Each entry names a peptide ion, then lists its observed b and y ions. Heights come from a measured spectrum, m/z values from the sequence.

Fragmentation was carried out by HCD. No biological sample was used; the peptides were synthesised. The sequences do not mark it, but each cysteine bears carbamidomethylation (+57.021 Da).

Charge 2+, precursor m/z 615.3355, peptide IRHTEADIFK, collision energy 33
147.113 (0.58) "y1"
270.192 (0.04) "b2"
294.181 (0.51) "y2"
407.265 (0.15) "y3"
412.206 (0.54) "b7^2"
412.213 (0.54) "y7^2"
468.749 (0.19) "b8^2"
637.342 (0.07) "b5"
708.379 (0.04) "b6"
823.406 (1.00) "b7"
823.420 (1.00) "y7"
936.490 (0.81) "b8"
960.479 (0.04) "y8"
1083.558 (0.22) "b9"

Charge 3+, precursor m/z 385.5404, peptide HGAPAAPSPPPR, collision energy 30
175.119 (0.14) "y1"
182.092 (0.01) "b4^2"
195.088 (0.19) "b2"
217.611 (0.01) "b5^2"
233.642 (0.55) "y4^2"
266.125 (0.44) "b3"
272.172 (0.12) "y2"
325.685 (0.09) "y6^2"
363.178 (0.04) "b4"
369.224 (0.43) "y3"
434.215 (0.62) "b5"
466.277 (1.00) "y4"
505.252 (0.80) "b6"
553.309 (0.40) "y5"
650.362 (0.34) "y6"
689.337 (0.01) "b8"

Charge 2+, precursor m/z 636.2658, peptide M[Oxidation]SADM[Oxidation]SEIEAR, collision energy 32
175.119 (0.25) "y1"
235.075 (0.94) "b2"
246.156 (0.73) "y2"
306.112 (0.33) "b3"
375.199 (0.52) "y3"
421.139 (0.22) "b4"
426.200 (0.09) "y7^2"
483.713 (0.08) "y8^2"
488.283 (0.50) "y4"
519.232 (0.02) "y9^2"
562.748 (0.03) "y10^2"
568.174 (0.04) "b5"
617.325 (0.36) "y5"
704.357 (1.00) "y6"
784.249 (0.03) "b7"
851.393 (0.40) "y7"
897.333 (0.02) "b8"
966.420 (0.67) "y8"
1037.457 (0.44) "y9"
1124.489 (0.22) "y10"

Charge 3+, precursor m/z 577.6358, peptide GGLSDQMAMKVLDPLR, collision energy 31
115.050 (0.03) "b2"
175.119 (0.17) "y1"
228.134 (0.13) "b3"
288.203 (0.02) "y2"
315.166 (0.04) "b4"
385.256 (0.84) "y3"
420.769 (0.04) "y7^2"
486.289 (0.03) "y8^2"
500.283 (0.16) "y4"
521.807 (0.06) "y9^2"
587.328 (0.11) "y10^2"
613.367 (0.21) "y5"
651.357 (0.16) "y11^2"
708.871 (0.30) "y12^2"
712.435 (0.23) "y6"
752.387 (1.00) "y13^2"
808.929 (0.06) "y14^2"
837.439 (0.02) "y15^2"
840.530 (0.11) "y7"
891.370 (0.05) "b9"
971.571 (0.12) "y8"
1042.608 (0.11) "y9"
1173.648 (0.04) "y10"